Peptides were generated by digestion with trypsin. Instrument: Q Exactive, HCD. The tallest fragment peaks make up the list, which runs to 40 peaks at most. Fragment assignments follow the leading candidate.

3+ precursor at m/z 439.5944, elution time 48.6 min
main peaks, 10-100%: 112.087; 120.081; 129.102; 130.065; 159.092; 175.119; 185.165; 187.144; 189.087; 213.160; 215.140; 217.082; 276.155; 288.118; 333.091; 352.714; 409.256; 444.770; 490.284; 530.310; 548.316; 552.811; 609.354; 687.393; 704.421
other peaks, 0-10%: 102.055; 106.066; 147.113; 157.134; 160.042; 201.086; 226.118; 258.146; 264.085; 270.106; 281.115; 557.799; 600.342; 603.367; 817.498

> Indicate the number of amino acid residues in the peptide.
Number of residues: 11.

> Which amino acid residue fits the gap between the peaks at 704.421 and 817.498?
Taking the difference yields 113.077, in agreement with leucine or isoleucine (L/I), residue mass 113.084.

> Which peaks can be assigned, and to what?
175.119 (y1), 704.421 (y5), 352.714 (y5²⁺), 817.498 (y6), 409.256 (y6²⁺), 444.770 (y7²⁺), 552.811 (y9²⁺), 609.354 (y10²⁺), 213.160 (b2), 687.393 (y5-NH3), 600.342 (y10-H2O²⁺), 185.165 (a2), 189.087 (internal SE-CO), 201.086 (internal EA), 217.082 (internal SE), 270.106 (internal SEA-H2O), 288.118 (internal SEA), 530.310 (internal PYIR), 102.055 (E immonium), 112.087 (R-NH3 immonium)

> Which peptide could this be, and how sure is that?
VLSEALPYIRR (prob. 0.99)

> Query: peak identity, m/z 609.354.
m/z 609.354: y10²⁺, the last 10 residues (LSEALPYIRR), charge 2+.

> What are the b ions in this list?
b2.